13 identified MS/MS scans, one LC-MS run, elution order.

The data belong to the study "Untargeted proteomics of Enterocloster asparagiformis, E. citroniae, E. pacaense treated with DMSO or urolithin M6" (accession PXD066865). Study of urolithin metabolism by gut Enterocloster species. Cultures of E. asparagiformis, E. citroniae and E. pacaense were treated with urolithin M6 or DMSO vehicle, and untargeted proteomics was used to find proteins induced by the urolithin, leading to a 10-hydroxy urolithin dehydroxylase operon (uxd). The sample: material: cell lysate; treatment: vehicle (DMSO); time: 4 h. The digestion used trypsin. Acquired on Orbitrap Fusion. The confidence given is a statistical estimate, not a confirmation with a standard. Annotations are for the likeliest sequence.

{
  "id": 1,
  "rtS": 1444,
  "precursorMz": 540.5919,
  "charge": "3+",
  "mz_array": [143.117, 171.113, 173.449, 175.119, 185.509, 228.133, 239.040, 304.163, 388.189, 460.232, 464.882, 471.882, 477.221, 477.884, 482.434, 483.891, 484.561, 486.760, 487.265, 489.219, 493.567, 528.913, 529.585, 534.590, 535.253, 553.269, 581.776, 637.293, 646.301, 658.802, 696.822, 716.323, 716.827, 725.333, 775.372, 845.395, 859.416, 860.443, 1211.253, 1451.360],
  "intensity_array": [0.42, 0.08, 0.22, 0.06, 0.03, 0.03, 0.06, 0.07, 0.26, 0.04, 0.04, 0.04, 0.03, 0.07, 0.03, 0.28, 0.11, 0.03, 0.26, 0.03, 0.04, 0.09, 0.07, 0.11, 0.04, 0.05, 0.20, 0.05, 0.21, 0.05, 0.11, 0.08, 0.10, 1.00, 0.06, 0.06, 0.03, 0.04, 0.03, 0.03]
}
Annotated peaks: y1 (175.119), y2 (304.163), y6 (775.372), y6++ (388.189), y8++ (489.219), y9++ (553.269), y10++ (581.776), y11++ (646.301), y12++ (696.822), y12+++ (464.882), y13++ (725.333), y13+++ (483.891), b2 (171.113), b3 (228.133), b9 (845.395), b13++ (658.802), y11-H2O++ (637.293), y13-H2O++ (716.323), y13-NH3++ (716.827), a2 (143.117), precursor-H2O+++ (534.590)
Proposed sequence: GIGTEGKSDGEREER (99%)
Formula: C63H106N22O28 | Share of listed intensity explained: 72% | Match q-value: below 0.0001 | Organism: Enterocloster citroniae | Neutral mass: 1618.754 Da

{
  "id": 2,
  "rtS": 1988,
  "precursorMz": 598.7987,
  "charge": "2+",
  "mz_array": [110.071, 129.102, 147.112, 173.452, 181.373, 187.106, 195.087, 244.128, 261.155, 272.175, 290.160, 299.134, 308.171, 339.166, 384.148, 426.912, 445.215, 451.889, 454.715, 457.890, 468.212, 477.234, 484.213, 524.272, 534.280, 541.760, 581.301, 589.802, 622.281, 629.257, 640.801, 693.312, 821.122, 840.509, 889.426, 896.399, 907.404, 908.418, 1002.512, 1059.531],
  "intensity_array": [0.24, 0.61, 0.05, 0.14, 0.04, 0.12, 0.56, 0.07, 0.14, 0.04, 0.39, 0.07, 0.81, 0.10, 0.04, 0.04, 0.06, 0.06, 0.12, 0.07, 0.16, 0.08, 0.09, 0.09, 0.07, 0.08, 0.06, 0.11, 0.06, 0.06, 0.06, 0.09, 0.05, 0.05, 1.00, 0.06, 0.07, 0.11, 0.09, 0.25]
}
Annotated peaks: y1 (147.112), y2 (261.155), y4 (477.234), y6 (693.312), y8 (889.426), y8++ (445.215), y9 (1002.512), y10 (1059.531), b2 (195.087), b3 (308.171), y1-H2O (129.102), y2-NH3 (244.128), b3-H2O (290.160), VS internal (187.106), H immonium (110.071)
Proposed sequence: HGIPVSESENK (99%)
Formula: C50H81N15O19 | Share of listed intensity explained: 70% | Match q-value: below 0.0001 | Organism: [Clostridium] asparagiforme | Neutral mass: 1195.583 Da

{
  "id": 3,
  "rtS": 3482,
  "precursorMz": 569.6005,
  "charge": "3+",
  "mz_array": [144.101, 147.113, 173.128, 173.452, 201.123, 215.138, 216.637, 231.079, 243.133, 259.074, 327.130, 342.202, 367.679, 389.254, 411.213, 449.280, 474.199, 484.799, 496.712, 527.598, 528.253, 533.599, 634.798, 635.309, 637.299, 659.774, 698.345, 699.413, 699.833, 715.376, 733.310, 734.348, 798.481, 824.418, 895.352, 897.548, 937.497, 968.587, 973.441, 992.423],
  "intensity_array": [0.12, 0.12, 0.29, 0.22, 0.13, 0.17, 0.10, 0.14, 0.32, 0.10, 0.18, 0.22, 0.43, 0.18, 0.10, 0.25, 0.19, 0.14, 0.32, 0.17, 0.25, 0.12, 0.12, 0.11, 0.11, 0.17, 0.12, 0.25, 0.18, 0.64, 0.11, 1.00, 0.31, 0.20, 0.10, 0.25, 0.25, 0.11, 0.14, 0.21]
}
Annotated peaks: y1 (147.113), y6 (637.299), y7 (734.348), y7++ (367.679), y9 (992.423), y9++ (496.712), y12++ (659.774), y13++ (733.310), b3 (389.254), b6 (715.376), b8 (973.441), b6-NH3 (698.345), PC[+58.0055]-CO internal (231.079), PC[+58.0055] internal (259.074), PND internal (327.130), FPND internal (474.199)
Proposed sequence: KIFPNDPC[+58.0055]PC[+58.0055]GSGKK (90%)
Neutral mass: 1705.780 Da

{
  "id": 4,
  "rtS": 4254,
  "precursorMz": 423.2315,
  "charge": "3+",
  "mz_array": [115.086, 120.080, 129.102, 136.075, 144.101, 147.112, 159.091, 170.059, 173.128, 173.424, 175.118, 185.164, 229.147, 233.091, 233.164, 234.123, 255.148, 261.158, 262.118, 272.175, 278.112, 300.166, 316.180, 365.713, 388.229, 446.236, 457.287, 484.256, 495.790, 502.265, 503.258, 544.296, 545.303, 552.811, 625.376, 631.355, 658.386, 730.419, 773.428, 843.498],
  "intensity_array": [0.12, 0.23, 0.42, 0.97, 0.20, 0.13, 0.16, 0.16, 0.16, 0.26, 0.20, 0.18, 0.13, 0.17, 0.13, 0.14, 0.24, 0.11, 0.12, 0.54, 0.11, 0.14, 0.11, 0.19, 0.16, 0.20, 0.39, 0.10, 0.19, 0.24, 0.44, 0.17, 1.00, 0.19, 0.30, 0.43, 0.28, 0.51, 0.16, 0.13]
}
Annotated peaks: y1 (175.118), y3 (388.229), y4 (503.258), y5 (631.355), y5++ (316.180), y6 (730.419), y6++ (365.713), y7 (843.498), y8++ (495.790), y9++ (552.811), b2 (278.112), y9-NH3++ (544.296), F immonium (120.080), Y immonium (136.075)
Proposed sequence: YNFIVKDVNR (99%)
Formula: C58H90N16O16 | Share of listed intensity explained: 39% | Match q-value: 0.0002 | Organism: Enterocloster hominis | Neutral mass: 1266.673 Da

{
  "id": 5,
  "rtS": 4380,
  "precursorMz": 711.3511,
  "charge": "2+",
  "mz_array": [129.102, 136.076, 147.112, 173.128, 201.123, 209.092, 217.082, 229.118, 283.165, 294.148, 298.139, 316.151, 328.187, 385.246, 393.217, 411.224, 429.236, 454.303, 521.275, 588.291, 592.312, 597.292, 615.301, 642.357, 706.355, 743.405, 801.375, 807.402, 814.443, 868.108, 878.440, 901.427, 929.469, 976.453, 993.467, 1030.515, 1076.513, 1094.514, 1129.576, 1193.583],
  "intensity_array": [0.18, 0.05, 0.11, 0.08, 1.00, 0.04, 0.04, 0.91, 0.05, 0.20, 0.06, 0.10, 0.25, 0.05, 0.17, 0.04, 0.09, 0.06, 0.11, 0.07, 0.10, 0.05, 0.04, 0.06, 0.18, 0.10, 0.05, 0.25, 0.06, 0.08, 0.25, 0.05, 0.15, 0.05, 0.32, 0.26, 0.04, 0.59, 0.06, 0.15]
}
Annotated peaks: y1 (147.112), y2 (294.148), y3 (393.217), y4 (521.275), y5 (592.312), y6 (706.355), y7 (807.402), y8 (878.440), y9 (993.467), y10 (1094.514), y11 (1193.583), y11++ (597.292), b2 (229.118), b3 (328.187), b4 (429.236), b6 (615.301), b9 (901.427), y1-H2O (129.102), y6-CH4SO (642.357), y7-CH4SO (743.405), y8-CH4SO (814.443), y9-CH4SO (929.469), y10-CH4SO (1030.515), y10-H2O (1076.513), y11-H2O++ (588.291), b4-H2O (411.224), a2 (201.123), TD internal (217.082), VTD-H2O internal (298.139), VTD internal (316.151)
Proposed sequence: DIVTDATNAQVM(+15.99)K (99%)
Formula: C58H100N16O23S | Share of listed intensity explained: 91% | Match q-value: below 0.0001 | Organism: [Clostridium] asparagiforme | Neutral mass: 1420.688 Da

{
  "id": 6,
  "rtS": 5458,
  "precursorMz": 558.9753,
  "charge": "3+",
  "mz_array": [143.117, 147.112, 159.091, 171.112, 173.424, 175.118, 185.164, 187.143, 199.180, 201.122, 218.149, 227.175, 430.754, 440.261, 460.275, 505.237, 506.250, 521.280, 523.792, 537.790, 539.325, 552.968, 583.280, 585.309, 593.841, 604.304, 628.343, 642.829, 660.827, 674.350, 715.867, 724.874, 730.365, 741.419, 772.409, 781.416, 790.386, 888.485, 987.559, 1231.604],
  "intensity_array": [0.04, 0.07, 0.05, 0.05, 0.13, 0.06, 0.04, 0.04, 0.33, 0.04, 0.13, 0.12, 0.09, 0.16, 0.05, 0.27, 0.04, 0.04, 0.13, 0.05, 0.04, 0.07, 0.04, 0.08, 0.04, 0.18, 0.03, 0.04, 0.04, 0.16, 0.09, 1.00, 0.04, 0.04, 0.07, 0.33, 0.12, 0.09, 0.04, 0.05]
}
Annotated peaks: y1 (147.112), y2 (218.149), y4 (460.275), y10++ (593.841), y11++ (674.350), y12++ (724.874), y13++ (781.416), y13+++ (521.280), b2 (227.175), y2-NH3 (201.122), y12-H2O++ (715.867), y13-H2O++ (772.409), a2 (199.180), precursor-H2O+++ (552.968)
Proposed sequence: ILTC[+58.0055]VDKLRDLEAK (90%)
Organism: Enterocloster hominis | Neutral mass: 1673.904 Da
Further peaks fit a co-eluting peptide: RIKDDLFWVGGTDR, charge 3, m/z 559.96; its peaks: y1 (175.118), y5 (505.237), y6 (604.304), b5 (628.343), b6 (741.419), y7 (790.386), b7 (888.485)

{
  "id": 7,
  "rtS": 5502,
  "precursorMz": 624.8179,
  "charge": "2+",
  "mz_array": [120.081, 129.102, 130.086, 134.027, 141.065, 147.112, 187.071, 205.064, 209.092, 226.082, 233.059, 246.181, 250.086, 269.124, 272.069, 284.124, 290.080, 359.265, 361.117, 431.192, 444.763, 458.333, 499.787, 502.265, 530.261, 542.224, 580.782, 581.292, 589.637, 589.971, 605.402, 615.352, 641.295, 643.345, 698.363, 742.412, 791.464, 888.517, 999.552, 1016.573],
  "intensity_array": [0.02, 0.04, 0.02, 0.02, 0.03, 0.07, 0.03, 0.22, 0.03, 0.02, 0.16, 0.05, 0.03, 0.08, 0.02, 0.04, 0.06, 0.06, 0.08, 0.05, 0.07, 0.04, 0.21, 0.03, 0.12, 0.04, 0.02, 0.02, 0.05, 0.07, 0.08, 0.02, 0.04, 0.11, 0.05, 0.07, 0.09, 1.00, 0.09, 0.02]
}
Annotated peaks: y1 (147.112), y2 (246.181), y3 (359.265), y4 (458.333), y5 (605.402), y7 (791.464), y8 (888.517), y8++ (444.763), y9 (1016.573), b2 (233.059), b3 (361.117), y1-H2O (129.102), y1-NH3 (130.086), y9-NH3 (999.552), y9-H2O++ (499.787), y10-NH3++ (580.782), a2 (205.064), GE internal (187.071), PGE internal (284.124), C[+58.0055]Q internal (290.080), PGEF internal (431.192), PGEFV internal (530.261), PGEFVI internal (643.345), F immonium (120.081)
Proposed sequence: AC[+58.0055]QPGEFVIVK (90%)
Neutral mass: 1247.621 Da

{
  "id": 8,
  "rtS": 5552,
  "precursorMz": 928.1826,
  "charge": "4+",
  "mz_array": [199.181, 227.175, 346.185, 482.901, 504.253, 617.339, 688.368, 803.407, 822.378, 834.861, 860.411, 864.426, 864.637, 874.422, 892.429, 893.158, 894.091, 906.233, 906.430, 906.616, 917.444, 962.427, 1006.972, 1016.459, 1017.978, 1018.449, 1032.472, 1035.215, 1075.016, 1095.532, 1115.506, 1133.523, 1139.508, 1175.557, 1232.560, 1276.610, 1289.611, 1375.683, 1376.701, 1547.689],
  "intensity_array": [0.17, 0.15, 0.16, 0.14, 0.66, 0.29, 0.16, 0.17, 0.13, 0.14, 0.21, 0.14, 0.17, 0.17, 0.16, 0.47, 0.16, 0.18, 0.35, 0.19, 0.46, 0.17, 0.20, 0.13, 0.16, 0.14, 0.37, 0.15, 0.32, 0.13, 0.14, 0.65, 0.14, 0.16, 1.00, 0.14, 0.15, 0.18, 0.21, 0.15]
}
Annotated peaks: y3 (346.185), y5 (504.253), y6 (617.339), y7 (688.368), y8 (803.407), y9 (860.411), y10 (917.444), y11 (1032.472), y12 (1133.523), b2 (227.175), b11 (1276.610), b12 (1375.683), b20++ (1075.016), b21++ (1139.508), b23++ (1232.560), y12-H2O (1115.506), a2 (199.181)
Proposed sequence: LLVSNYRDEADVKDGTDAADEADITDGGDALGTGNR (90%)
Formula: C151H241N45O64 | Share of listed intensity explained: 56% | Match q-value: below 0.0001 | Organism: Enterocloster hominis | Neutral mass: 3708.701 Da

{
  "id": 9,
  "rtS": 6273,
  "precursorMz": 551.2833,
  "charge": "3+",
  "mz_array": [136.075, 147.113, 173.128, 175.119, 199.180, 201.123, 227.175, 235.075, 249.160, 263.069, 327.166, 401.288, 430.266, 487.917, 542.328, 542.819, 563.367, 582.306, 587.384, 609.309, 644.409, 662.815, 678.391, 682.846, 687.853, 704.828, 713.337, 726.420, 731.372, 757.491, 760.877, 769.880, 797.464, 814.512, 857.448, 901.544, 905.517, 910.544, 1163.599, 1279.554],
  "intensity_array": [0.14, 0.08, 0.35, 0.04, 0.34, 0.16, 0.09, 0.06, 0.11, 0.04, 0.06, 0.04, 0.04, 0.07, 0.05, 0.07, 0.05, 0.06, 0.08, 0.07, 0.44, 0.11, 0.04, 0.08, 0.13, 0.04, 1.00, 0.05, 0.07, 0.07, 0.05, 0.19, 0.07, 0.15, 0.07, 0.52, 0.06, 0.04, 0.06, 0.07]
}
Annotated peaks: y1 (147.113), y4 (563.367), y5 (678.391), y7 (905.517), y9 (1163.599), y9++ (582.306), y10++ (662.815), y11++ (713.337), y12++ (769.880), b2 (227.175), y11-NH3++ (704.828), y12-H2O++ (760.877), a2 (199.180), TC[+58.0055]-CO internal (235.075), TC[+58.0055] internal (263.069)
Proposed sequence: IITC[+58.0055]EENLDRFLK (90%)
Neutral mass: 1650.828 Da

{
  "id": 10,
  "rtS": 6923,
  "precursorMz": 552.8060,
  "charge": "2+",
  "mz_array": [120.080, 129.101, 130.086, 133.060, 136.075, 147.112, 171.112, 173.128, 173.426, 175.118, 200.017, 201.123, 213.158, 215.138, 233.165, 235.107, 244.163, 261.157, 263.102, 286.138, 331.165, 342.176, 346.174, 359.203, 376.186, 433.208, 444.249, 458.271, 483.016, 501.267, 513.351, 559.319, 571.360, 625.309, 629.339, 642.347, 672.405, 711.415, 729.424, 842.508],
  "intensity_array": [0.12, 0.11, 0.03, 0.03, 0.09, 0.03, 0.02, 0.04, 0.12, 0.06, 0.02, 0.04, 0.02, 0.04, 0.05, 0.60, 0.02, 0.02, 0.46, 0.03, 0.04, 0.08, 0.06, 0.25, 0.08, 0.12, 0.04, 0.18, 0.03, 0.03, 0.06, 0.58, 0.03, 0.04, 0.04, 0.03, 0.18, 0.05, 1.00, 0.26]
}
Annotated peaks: y1 (175.118), y3 (359.203), y4 (458.271), y5 (559.319), y6 (672.405), y7 (729.424), y8 (842.508), b2 (263.102), b3 (376.186), b4 (433.208), y3-NH3 (342.176), y7-H2O (711.415), a2 (235.107), LG internal (171.112), TV-CO internal (173.128), TV internal (201.123), LT internal (215.138), FL-CO internal (233.165), FL internal (261.157), F immonium (120.080)
Proposed sequence: DFLGLTVPSR (99%)
Formula: C50H81N13O15 | Share of listed intensity explained: 82% | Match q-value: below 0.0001 | Organism: [Clostridium] asparagiforme | Neutral mass: 1103.597 Da

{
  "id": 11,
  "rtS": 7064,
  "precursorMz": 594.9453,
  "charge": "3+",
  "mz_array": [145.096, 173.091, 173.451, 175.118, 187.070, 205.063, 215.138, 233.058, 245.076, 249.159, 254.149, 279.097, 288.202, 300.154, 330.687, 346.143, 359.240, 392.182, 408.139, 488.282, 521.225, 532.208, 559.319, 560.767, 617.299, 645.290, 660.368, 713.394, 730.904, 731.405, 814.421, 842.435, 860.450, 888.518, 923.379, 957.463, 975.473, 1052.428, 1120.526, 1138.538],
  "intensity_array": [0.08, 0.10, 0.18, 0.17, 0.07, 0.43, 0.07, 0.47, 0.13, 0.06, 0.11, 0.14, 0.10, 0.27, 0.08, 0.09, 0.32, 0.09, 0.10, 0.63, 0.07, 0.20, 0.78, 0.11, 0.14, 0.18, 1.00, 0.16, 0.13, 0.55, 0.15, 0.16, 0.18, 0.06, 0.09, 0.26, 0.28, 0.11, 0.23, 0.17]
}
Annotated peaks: y1 (175.118), y2 (288.202), y3 (359.240), y4 (488.282), y5 (559.319), y6 (660.368), y6++ (330.687), y7 (731.405), y8 (860.450), y9 (975.473), y10 (1138.538), b2 (233.058), b3 (346.143), b5 (532.208), b6 (645.290), b8 (923.379), b9 (1052.428), y7-H2O (713.394), y8-H2O (842.435), y9-H2O (957.463), y10-H2O (1120.526), y10-H2O++ (560.767), a2 (205.063), a6 (617.299), AT-CO internal (145.096), AT internal (173.091), GE internal (187.070), DE internal (245.076), YD internal (279.097), IGE internal (300.154), IYD internal (392.182), YDE internal (408.139), EIYD internal (521.225)
Proposed sequence: AC[+58.0055]IGEIYDEATAEAIR (90%)
Neutral mass: 1781.814 Da

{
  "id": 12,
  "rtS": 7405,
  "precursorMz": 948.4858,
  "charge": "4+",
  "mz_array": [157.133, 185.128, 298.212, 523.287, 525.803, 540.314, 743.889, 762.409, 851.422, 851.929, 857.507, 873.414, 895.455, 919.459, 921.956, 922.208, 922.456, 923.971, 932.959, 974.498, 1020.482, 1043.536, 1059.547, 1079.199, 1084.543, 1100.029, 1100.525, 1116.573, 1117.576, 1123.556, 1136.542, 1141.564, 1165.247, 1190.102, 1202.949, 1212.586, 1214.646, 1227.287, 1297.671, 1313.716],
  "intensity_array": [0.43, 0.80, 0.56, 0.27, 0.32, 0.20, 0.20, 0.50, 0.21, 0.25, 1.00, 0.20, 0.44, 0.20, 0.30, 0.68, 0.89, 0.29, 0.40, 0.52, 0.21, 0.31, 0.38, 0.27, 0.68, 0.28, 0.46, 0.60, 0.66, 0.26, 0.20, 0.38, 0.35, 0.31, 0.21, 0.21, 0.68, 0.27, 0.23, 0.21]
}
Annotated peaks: y8 (857.507), y11 (1214.646), y12 (1313.716), y16++ (895.455), y17++ (923.971), y18++ (974.498), y20++ (1059.547), y21++ (1116.573), y22++ (1190.102), y30+++ (1084.543), y32+++ (1141.564), y33+++ (1165.247), y34+++ (1202.949), b2 (185.128), b3 (298.212), b6 (540.314), b6-NH3 (523.287), a2 (157.133)
Proposed sequence: IALAGNPNC[+58.0055]GKTTLFNGLTGSNQFVGNWPGVTVEKK (90%)
Neutral mass: 3789.914 Da

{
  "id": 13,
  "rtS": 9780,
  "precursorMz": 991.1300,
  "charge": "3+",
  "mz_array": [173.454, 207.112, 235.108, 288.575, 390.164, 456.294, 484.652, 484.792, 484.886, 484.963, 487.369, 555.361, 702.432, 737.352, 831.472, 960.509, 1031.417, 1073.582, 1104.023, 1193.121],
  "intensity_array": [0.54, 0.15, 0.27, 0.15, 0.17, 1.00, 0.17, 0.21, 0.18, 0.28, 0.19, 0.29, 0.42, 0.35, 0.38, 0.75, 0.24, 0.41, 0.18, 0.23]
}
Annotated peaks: y4 (456.294), y5 (555.361), y6 (702.432), y7 (831.472), y8 (960.509), y9 (1073.582), b2 (235.108), b6 (737.352), a2 (207.112), PEY internal (390.164)
Proposed sequence: AYIPEYPVGTAEEC[+58.0055]ADMIEEFVPIAR (90%)
Neutral mass: 2970.368 Da